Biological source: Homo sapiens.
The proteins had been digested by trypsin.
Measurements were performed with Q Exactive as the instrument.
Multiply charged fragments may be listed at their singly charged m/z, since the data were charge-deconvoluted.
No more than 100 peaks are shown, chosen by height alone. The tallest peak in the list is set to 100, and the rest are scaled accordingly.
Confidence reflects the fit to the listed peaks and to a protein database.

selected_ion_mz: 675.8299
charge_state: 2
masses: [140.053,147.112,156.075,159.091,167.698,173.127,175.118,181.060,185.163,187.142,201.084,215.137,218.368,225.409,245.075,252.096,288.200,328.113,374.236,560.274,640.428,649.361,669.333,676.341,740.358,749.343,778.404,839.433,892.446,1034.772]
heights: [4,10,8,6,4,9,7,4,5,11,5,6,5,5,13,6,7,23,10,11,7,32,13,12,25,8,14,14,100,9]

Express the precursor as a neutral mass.
By the relation M = (m/z − 1.00728) × 2, M is 1349.645 Da.

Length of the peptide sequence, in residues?
The peptide has 11 residues.

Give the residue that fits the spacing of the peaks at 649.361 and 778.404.
A difference of 129.043 is observed; it matches glutamate (E), residue mass 129.043.

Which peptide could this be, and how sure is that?
1) EDTINEFQNLK, 99%

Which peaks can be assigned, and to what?
147.112: y1 +K | 374.236: y3 +NL | 649.361: y5 +FQ | 778.404: y6 +E | 892.446: y7 +N | 245.075: b2 +ED | 328.113: b3-H2O | 187.142: int TI-CO | 215.137: int TI